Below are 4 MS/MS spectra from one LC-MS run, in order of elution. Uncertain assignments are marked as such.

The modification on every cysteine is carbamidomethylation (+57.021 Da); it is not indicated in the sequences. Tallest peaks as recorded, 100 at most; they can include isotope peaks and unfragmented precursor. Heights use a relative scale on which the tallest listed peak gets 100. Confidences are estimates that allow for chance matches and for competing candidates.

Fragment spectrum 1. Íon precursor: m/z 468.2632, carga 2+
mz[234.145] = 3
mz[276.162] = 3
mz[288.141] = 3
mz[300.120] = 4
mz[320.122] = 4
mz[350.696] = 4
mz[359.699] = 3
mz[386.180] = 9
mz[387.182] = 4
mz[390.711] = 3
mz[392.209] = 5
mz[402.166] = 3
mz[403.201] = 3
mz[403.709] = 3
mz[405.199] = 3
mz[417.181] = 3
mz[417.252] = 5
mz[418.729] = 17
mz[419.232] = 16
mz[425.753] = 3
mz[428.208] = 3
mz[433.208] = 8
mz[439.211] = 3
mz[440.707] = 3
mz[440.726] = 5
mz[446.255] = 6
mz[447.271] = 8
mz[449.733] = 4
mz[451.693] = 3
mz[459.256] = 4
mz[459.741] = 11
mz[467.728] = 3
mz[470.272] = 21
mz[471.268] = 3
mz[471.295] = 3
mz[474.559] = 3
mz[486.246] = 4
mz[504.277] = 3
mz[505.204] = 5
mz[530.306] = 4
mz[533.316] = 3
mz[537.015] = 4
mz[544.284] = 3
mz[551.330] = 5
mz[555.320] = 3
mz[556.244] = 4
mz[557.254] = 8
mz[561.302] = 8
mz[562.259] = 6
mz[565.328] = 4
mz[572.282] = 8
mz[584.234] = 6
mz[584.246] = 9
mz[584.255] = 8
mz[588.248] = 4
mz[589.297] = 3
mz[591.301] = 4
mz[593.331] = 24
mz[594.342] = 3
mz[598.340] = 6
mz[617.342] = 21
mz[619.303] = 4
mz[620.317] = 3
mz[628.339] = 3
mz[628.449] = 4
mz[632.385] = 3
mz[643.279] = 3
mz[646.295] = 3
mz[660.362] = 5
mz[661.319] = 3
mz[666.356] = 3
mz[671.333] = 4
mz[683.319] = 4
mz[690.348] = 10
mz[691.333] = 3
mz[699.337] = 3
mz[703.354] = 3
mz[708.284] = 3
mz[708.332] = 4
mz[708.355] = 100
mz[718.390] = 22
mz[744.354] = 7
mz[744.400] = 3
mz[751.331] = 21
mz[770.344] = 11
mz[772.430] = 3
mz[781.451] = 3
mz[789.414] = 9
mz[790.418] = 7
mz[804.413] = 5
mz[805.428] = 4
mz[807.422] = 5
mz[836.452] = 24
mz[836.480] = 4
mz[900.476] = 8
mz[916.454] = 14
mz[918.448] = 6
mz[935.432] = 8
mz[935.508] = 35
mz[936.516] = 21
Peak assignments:
- 593.331: y5
- 708.355: y6 +D
- 836.452: y7 +K
- 418.729: y7(2+)
- 789.414: b7
- 690.348: y6-H2O
- 691.333: y6-NH3
- 459.256: parent-H2O(2+)
- 320.122: internal-DFG
- 433.208: internal-DFGI
- 419.232: y7(2+) 13C
- 790.418: b7 13C
Candidate sequences: {"VKDFGIEK": 0.98}
Calculated mass: 934.5124 Da | Precursor error: -0.6 ppm | Matched intensity: 30% | Backbone bonds with an ion: 4 of 7

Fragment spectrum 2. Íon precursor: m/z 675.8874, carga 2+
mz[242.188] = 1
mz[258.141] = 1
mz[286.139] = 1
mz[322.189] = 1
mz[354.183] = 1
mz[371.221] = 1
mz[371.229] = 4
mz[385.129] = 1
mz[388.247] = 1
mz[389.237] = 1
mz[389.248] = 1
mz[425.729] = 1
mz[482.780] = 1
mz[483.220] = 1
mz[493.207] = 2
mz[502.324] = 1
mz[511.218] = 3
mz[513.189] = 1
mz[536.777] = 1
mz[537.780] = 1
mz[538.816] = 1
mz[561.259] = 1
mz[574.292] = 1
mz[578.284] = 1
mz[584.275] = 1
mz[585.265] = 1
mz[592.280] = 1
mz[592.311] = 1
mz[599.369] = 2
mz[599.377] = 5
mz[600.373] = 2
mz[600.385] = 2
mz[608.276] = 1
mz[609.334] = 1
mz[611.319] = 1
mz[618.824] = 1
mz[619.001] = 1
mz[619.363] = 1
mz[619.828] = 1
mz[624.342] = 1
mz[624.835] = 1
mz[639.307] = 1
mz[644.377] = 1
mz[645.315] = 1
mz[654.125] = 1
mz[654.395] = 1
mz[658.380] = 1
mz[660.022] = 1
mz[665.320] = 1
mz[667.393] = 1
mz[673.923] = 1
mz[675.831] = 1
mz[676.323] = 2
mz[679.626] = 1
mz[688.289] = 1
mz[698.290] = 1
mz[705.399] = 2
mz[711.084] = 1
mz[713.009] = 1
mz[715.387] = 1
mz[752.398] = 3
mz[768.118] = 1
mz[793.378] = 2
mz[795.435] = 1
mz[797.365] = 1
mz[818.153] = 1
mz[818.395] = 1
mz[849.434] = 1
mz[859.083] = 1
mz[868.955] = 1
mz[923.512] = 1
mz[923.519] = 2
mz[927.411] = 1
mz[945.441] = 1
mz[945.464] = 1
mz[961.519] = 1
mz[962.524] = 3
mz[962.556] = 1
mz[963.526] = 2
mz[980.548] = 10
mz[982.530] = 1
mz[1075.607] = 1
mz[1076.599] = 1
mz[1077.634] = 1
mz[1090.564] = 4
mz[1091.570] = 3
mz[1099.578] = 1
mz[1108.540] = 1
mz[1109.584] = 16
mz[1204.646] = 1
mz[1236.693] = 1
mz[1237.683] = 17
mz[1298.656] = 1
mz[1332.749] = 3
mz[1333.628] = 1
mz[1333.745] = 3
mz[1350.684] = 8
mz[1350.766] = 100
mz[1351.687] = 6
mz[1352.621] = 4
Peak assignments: none
Candidate sequences: no reliable match

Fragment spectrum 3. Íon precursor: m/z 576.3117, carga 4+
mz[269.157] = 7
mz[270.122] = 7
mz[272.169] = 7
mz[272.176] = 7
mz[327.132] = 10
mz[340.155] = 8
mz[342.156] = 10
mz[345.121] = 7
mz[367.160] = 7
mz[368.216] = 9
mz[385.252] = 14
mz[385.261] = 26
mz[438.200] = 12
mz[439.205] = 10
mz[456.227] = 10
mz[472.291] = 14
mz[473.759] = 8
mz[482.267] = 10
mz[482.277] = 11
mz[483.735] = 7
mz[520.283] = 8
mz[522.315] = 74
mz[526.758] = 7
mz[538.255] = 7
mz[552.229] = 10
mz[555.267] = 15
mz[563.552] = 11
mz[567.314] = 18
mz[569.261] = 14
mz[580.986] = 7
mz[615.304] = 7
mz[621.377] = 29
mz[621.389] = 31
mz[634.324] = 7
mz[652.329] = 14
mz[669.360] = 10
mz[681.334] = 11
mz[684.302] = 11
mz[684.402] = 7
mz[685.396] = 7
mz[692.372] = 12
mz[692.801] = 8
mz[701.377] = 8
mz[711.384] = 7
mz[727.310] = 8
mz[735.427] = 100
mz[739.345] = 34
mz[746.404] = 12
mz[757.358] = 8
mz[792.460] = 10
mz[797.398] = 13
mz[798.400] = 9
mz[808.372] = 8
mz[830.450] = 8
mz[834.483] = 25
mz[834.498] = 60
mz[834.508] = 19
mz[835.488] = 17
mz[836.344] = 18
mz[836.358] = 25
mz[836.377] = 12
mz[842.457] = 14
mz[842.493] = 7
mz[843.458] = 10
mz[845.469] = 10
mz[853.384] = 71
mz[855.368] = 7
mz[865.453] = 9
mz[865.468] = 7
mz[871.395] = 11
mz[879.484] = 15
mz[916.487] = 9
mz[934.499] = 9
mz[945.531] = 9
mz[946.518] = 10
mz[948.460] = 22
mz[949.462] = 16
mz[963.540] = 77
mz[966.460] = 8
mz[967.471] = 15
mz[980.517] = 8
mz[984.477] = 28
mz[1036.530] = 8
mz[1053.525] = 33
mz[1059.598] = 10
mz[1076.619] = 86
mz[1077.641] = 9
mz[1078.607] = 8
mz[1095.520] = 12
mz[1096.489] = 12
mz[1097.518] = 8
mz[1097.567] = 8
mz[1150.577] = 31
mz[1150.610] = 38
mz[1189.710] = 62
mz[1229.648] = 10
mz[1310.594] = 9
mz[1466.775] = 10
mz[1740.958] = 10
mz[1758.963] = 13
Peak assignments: none
Candidate sequences: no confident match

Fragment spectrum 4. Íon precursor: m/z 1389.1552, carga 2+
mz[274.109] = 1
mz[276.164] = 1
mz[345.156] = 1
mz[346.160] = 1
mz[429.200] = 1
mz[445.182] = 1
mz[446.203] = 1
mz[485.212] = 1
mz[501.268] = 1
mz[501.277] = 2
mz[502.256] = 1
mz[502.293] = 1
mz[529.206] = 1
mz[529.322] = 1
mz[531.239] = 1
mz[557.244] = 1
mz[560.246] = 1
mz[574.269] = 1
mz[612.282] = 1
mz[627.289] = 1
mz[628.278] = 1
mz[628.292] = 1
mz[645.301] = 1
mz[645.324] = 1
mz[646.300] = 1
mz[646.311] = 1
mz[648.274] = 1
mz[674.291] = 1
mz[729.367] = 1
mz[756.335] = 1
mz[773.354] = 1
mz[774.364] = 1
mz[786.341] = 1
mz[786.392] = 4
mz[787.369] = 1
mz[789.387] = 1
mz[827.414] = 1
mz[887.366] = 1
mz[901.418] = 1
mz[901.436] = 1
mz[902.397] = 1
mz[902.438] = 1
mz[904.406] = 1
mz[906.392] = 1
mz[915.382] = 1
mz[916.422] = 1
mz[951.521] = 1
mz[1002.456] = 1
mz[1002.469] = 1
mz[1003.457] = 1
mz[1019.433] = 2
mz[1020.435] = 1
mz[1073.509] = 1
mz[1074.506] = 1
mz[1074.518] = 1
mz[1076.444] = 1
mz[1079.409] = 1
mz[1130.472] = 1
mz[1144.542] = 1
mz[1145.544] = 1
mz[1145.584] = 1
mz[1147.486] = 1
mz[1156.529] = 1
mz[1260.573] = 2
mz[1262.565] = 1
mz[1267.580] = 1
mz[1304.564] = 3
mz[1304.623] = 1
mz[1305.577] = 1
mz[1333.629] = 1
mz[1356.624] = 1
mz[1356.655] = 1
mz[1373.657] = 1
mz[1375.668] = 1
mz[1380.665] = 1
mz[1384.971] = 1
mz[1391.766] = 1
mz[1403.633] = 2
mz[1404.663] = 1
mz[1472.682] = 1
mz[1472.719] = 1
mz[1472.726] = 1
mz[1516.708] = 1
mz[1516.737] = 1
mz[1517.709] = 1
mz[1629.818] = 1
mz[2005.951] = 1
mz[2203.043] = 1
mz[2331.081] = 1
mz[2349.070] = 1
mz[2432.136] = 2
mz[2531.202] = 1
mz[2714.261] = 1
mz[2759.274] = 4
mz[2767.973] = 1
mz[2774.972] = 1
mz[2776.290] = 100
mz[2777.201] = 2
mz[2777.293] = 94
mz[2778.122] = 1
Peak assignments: none
Candidate sequences: not identified
A peptide near this m/z would explain some peaks: NMVTGAAQMDGAILVCAATDGPMPQTR, charge 2, m/z 1388.65; its peaks: y2 276.164, y4 501.277, b6 574.269, b7 645.301, y6 729.367, y7 786.392, y8 901.418, b9 904.406, y9 1002.469, b10 1019.433, y10 1073.509, b11 1076.444, y11 1144.542, b12 1147.486, b13 1260.573, y12 1304.564, b14 1373.657, y13 1403.633, b15 1472.726, y15 1629.818, y21 2203.043, y23 2331.081, y24 2432.136, y25 2531.202

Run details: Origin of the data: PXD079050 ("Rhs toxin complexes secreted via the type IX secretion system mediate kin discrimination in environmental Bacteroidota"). Sample origin: Chryseobacterium nematophagum. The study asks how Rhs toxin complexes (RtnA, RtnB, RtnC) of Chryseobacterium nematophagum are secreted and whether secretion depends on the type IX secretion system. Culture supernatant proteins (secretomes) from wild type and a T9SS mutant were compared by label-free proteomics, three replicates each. Sample conditions: material: culture supernatant (secreted proteins); time: overnight culture; extract: TCA precipitation. The protease used was trypsin. Spectra were acquired on timsTOF HT.